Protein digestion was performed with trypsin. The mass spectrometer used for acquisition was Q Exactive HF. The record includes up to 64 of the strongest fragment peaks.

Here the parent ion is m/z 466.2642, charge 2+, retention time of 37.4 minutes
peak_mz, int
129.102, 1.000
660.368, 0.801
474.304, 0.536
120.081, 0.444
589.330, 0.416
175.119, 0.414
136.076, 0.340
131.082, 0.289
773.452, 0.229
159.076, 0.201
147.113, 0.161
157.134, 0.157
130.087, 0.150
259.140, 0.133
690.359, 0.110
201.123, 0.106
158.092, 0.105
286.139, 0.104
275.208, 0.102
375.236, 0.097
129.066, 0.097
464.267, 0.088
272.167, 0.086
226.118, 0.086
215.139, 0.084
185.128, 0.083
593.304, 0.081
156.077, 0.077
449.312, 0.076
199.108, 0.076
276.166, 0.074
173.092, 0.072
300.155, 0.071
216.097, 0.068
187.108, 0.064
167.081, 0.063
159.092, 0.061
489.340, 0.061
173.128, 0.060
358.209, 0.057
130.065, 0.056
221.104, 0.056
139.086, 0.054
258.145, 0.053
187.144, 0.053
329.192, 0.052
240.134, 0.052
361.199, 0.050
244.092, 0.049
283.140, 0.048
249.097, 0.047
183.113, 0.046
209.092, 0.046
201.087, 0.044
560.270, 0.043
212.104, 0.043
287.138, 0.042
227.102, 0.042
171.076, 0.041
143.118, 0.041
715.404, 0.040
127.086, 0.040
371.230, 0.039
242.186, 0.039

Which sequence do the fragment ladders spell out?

The precursor sits at m/z 466.2642 with charge 2+, so the neutral mass is 930.514 Da.

The y ladder begins at 19.018 (water plus a proton) and is read from the C-terminus:
y1 175.119: +156.101 = R
y2 276.166: +101.047 = T
y3 375.236: +99.070 = V
y4 474.304: +99.068 = V
y5 589.330: +115.026 = D
y6 660.368: +71.038 = A
y7 773.452: +113.084 = L/I
What remains between the final y ion and the whole peptide (MH+)? 158.07 = possibly A + S, or G + T

The steps fix (158.07 Da)LADVVTR, where a mass stands for residues that they leave open. Each L may be isoleucine.

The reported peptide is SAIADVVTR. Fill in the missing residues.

- SA: calculated 158.069, observed 158.07
Whole peptide: calculated 930.513 Da, measured 930.514.

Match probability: 99%
Marked peaks: 131.082 (a(2)), 158.092 (y(1)-NH3), 159.076 (b(2)), 175.119 (y(1)), 259.140 (y(2)-NH3), 276.166 (y(2)), 286.139 (int(ADV)), 300.155 (int(IAD)), 358.209 (y(3)-NH3), 375.236 (y(3)), 474.304 (y(4)), 589.330 (y(5)), 660.368 (y(6)), 773.452 (y(7))